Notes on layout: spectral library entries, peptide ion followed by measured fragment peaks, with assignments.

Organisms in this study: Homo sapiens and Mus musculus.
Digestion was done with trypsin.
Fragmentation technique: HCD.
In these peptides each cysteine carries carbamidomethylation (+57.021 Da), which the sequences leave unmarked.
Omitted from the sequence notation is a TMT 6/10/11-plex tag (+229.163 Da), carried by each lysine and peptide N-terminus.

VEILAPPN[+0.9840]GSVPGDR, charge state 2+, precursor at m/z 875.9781
110.071	5	?
116.070	1	?
120.081	3	?
136.076	3	?
148.012	1	?
149.292	3	?
150.726	2	?
158.092	2	y1-NH3+
173.149	3	?
175.119	29	y1+
175.155	2	?
176.160	2	?
178.296	2	?
184.635	2	?
188.160	3	?
213.086	3	internal PN[+0.9840]
230.170	59	tag ion
236.544	2	?
248.180	7	?
270.108	5	internal PN[+0.9840]G
273.119	3	y2-NH3+
287.134	3	?
301.243	20	a1+
310.141	4	internal PPN[+0.9840]
317.203	3	?
329.239	22	b1+
330.140	2	y3-NH3+
343.251	2	?
376.275	12	?
384.188	6	?
427.194	25	y4-NH3+
430.286	16	a2+
444.219	23	y4+
454.195	3	internal PPN[+0.9840]GS
458.280	62	b2+
483.601	2	?
504.702	2	?
524.260	3	?
525.262	5	?
535.250	4	?
543.287	2	y5+
543.369	11	a3+
553.262	7	internal PPN[+0.9840]GSV
570.377	3	?
571.269	4	?
571.365	46	b3+
573.646	2	?
610.318	2	?
624.306	2	?
630.314	3	y6+
656.451	7	a4+
669.332	3	y7-H2O+
678.252	2	?
683.457	2	?
684.448	64	b4+
687.341	100	y7+
713.319	3	?
727.487	4	a5+
741.351	2	?
745.861	2	?
755.484	57	b5+
756.366	3	?
784.349	4	y8-H2O+
785.344	6	y8-NH3+
802.367	39	y8+
822.360	7	?
861.401	3	?
899.417	8	y9+
910.441	5	?
911.457	3	?
932.446	6	?
936.448	3	?
978.463	7	y10-H2O+
979.448	5	y10-NH3+
980.468	3	?
996.469	11	y10+
1064.617	5	b8+
1067.506	15	y11+
1180.588	9	y12+
1181.612	3	?
1293.675	5	y13+
1422.708	8	y14+
1521.787	3	?
1578.753	3	?
1592.817	5	?
1593.802	9	?
1595.818	9	?
1597.796	4	?
Conf.: 99%

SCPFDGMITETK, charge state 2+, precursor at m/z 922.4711
110.071	2	?
173.149	4	?
175.155	2	?
176.159	6	?
186.152	2	?
188.159	6	?
200.139	2	?
217.134	2	?
225.122	2	?
229.166	3	?
230.170	91	tag ion
242.149	3	?
248.180	3	?
259.196	3	?
273.215	2	?
276.134	3	?
278.119	2	?
287.191	19	?
289.204	6	a1+
294.145	2	?
304.220	2	?
317.202	13	b1+
329.237	2	?
341.220	2	?
359.212	5	?
360.154	2	?
376.276	20	y1+
386.155	2	?
387.256	17	?
415.250	70	?
417.188	2	?
449.238	15	a2+
459.222	2	b2-H2O+
472.215	3	?
477.233	25	b2+
477.324	16	y2+
486.324	36	?
487.327	47	?
513.335	3	?
514.320	72	?
515.322	100	?
544.271	2	?
548.219	3	?
574.290	2	b3+
584.406	2	?
585.414	2	?
599.408	7	?
600.411	17	?
601.415	19	?
606.367	6	y3+
627.404	31	?
628.407	71	?
629.409	80	?
630.439	2	?
643.341	3	?
644.428	3	?
645.432	5	?
646.437	7	?
651.318	8	?
693.360	4	a4+
707.415	14	y4+
721.349	4	b4+
728.470	7	?
729.471	13	?
755.463	5	?
756.464	30	?
757.301	2	?
757.465	62	?
758.453	17	?
774.475	8	?
775.477	18	?
820.499	7	y5+
823.392	2	?
836.381	30	b5+
876.540	3	?
877.527	6	?
893.402	9	b6+
900.450	3	?
904.533	7	?
905.519	26	?
913.475	5	?
996.445	5	a7+
1008.560	20	y7+
1022.501	2	?
1024.443	10	b7+
1065.543	3	?
1123.564	4	?
1137.529	4	b8+
1194.552	5	?
1270.663	2	y9+
1349.690	2	y10-H2O+
1367.678	9	?
1468.666	2	b11+
1486.677	2	?
1527.715	3	?
1614.774	2	?
1668.794	2	?
1685.806	7	?
1686.812	9	?
1688.815	6	?
Conf.: 99%